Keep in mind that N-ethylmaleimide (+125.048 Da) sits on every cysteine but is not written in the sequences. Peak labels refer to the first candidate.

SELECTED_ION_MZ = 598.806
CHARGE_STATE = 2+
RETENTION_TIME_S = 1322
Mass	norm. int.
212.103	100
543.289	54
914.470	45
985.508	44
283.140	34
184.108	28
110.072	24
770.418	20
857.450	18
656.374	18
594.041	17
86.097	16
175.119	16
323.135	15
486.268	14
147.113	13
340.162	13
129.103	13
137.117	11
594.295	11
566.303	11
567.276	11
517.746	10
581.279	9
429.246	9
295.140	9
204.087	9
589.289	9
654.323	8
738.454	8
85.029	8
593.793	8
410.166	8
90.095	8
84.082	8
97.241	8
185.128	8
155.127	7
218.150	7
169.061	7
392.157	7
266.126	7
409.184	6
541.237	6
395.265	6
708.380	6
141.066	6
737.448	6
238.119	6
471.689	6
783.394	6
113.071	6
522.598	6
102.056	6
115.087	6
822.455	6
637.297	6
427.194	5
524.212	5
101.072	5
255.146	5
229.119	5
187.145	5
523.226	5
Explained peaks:
84.08	imm. K-17
86.10	imm. L/I
129.10	y1-18
147.11	y1
184.11	a2
212.10	b2
218.15	y2
255.15	a3
283.14	b3
323.14	b4-17
340.16	b4
409.18	b5-18
410.17	b5-17
427.19	b5
429.25	y4
486.27	y5
523.23	b6-18
524.21	b6-17
541.24	b6
543.29	y6
637.30	b7-17
654.32	b7
656.37	y7
770.42	y8
857.45	y9
914.47	y10
985.51	y11
Best hit: [+26.0157]-ANAGSNIGGPNAK - 0.85; or another sequence or form - 0.15
PTMs: an acetaldehyde adduct on the N-terminus
Matched intensity: 63%
Backbone bonds with an ion: 10 of 12
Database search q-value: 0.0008
Stretches of unproven order: A1-N2, P10-N11

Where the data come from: This sample is of Drosophila melanogaster origin. Sample conditions: strain: S2R+; material: cells; silac mix: Hakai knockdown (heavy) vs lacZ control knockdown (light), forward. Proteolytic enzyme: trypsin. Note that the data were acquired on Q Exactive Plus with HCD fragmentation.